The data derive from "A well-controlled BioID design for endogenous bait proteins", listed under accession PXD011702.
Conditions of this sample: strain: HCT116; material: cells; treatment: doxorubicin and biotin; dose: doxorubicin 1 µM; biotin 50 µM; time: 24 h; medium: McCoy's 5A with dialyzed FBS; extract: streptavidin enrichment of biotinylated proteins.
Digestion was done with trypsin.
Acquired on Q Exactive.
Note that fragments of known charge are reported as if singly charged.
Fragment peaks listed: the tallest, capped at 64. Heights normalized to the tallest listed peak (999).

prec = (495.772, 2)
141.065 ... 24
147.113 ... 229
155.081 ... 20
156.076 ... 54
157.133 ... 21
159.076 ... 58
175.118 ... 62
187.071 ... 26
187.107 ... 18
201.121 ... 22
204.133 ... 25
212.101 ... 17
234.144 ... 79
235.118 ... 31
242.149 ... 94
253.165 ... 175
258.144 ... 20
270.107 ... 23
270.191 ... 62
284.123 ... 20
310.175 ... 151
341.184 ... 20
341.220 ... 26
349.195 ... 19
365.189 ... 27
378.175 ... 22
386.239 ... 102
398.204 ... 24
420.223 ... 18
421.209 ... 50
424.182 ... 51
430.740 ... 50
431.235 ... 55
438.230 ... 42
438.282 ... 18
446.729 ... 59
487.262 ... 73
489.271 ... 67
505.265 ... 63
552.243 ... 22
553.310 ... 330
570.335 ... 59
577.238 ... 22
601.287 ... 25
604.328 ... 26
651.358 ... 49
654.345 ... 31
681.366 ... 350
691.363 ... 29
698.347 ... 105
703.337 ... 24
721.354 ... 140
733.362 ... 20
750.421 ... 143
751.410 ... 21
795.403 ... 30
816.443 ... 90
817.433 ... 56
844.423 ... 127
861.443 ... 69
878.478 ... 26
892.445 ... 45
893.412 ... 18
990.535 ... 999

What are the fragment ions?
* 990.535 = precursor
* 681.366 = b6
* 553.310 = b5
* 147.113 = y1
* 253.165 = b2-NH3
* 310.175 = y2
* 721.354 = y6
* 844.423 = b7
* 487.262 = precursor-NH3 2+
* 270.191 = b2
* 421.209 = y3-NH3
* 438.230 = y3
* 703.337 = y6-H2O
* 284.123 = int PAD
* 341.184 = b6 2+
* 420.223 = y3-H2O
* 438.282 = b4

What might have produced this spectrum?
  IRPADQYK [98%]

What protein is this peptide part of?
Unconventional myosin-VI (MYO6, Q9UM54), residues 1185 to 1192.

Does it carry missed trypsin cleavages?
Count: 0.

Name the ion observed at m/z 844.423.
The ion observed at m/z 844.423 is b7. It represents the first 7 residues (IRPADQY), charge 1+.